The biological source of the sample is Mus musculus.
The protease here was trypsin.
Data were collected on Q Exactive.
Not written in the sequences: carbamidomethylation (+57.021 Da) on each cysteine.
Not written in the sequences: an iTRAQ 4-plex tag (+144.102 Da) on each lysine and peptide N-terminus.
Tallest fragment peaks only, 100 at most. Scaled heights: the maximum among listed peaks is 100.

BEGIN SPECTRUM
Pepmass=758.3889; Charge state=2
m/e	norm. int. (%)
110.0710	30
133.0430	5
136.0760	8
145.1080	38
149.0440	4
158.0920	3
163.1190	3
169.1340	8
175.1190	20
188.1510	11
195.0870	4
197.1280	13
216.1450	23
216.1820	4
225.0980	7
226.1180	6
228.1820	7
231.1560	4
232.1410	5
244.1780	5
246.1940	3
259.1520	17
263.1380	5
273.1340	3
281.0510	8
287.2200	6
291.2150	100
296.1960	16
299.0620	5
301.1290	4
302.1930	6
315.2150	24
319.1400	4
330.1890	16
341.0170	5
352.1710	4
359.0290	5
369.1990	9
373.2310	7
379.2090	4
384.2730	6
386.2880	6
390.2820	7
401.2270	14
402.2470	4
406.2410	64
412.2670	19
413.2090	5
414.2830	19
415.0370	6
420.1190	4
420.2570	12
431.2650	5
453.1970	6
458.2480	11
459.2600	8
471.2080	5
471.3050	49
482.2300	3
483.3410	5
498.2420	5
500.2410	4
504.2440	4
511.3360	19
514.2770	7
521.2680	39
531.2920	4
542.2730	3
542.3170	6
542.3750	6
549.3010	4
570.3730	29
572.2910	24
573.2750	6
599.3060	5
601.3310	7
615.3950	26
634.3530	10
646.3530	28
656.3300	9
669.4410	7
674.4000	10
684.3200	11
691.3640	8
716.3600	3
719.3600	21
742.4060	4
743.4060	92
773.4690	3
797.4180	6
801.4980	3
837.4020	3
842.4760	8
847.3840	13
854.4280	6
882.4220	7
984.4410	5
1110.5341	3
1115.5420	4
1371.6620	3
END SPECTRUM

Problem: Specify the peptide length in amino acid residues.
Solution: Peptide length = 11 residues.

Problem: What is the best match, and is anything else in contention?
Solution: {"NAAGNFYIN[Deamidated]DK": 0.99}

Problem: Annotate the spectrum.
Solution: 136.0760 Imm-Y, 145.1080 tag ion, 231.1560 a1, 259.1520 b1, 291.2150 y1, 302.1930 a2, 319.1400 int GNF, 330.1890 b2, 373.2310 a3, 401.2270 b3, 406.2410 y2, 458.2480 b4, 504.2440 y3-NH3, 521.2680 y3, 572.2910 b5, 634.3530 y4, 691.3640 a6, 719.3600 b6, 797.4180 y5, 854.4280 a7, 882.4220 b7, 1110.5341 b9, 1115.5420 y8

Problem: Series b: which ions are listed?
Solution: b1, b2, b3, b4, b5, b6, b7 and b9.